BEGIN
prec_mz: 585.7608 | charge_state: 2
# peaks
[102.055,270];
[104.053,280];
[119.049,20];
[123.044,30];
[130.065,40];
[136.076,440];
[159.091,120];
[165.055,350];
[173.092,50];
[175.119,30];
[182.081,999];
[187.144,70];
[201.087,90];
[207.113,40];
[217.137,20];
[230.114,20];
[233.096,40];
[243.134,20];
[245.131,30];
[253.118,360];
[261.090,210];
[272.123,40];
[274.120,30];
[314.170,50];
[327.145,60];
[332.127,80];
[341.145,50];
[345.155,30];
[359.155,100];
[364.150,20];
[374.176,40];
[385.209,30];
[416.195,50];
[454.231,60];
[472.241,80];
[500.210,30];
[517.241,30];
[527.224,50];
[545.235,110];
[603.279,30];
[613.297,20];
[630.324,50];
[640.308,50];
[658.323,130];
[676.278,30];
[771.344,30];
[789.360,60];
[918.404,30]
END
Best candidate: WSAAEIMEAY, probability 99%
Modifications: none
Chemical formula: C53H75N11O17S
Calculated mass: 1169.5063 Da
Mass error: +0.6 ppm
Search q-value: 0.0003
Protein match: Voltage-gated potassium channel subunit beta-3 (Kcnab3, P97382)
Position in protein: 76-85
Protein's organism: Mus musculus
Residues the ladder does not order: W1-S2
Labelled peaks: 182.081 [y1]; 136.076 [imm Y]; 253.118 [y2]; 104.053 [imm M]; 102.055 [imm E]; 261.090 [int. ME]; 658.323 [b6]; 159.091 [imm W]; 545.235 [b5]; 359.155 [int. SAAE]; 201.087 [int. AE]; 332.127 [int. MEA]; 327.145 [b3-H2O]; 789.360 [b7]; 173.092 [int. AE-CO]; 314.170 [int. AEI]; 416.195 [b4]; 527.224 [b5-H2O]; 630.324 [a6]; 640.308 [b6-H2O]; 233.096 [int. ME-CO]; 272.123 [int. AAE]; 374.176 [int. EIM]; 245.131 [int. IM]; 274.120 [b2]; 345.155 [b3]; 385.209 [int. AAEI]; 517.241 [a5]; 771.344 [b7-H2O]; 918.404 [b8]; 217.137 [int. IM-CO]; 230.114 [int. SAA]; 243.134 [int. EI]; 364.150 [y3-H2O]

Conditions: organism=Mus musculus. Sample details: material: brain. Protease: trypsin. Acquisition instrument: Q Exactive.